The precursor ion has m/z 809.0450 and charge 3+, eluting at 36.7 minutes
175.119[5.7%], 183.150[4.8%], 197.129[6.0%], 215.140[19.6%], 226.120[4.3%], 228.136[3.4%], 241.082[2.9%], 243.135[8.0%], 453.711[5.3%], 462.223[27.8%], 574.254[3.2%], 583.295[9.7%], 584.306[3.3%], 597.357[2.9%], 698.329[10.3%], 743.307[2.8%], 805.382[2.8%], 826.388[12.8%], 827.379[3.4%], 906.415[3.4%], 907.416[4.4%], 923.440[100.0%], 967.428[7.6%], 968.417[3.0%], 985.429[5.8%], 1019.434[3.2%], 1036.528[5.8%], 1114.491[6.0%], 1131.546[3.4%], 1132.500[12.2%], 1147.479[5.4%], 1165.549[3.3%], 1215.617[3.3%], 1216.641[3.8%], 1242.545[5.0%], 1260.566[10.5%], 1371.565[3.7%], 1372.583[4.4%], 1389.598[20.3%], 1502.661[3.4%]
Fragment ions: y1 175.119; y4 583.295; y5 698.329; y6 826.388; y7 923.440; y7²⁺ 462.223; y8 1036.528; b2 243.135; b8 985.429; b9 1132.500; b10 1260.566; b11 1389.598; y7-NH3 906.415; y7-NH3²⁺ 453.711; b8-H2O 967.428; b9-H2O 1114.491; b10-H2O 1242.545; b11-NH3 1372.583; a2 215.140; int PQ 226.120
Match: EIFIDHDDFQEIPQDNFFR (firm)
Mods: none; Chemical formula: C111H153N27O35; Monoisotopic mass: 2424.1022 Da; Intensity explained: 80%; Backbone bonds with an ion: 10 of 18; Neutral mass: 2424.113 Da; Residues whose order the peaks leave open: E1-I2, F3-D8, N16-F18

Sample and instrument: Experimental condition: organism: Plasmodium falciparum; strain: NF54; extract: streptavidin pull-down of biotinylated proteins; method: nanoLC-MS/MS Orbitrap Exploris 480 DDA positive mode. Cleavage enzyme: trypsin. Fragmentation technique: HCD.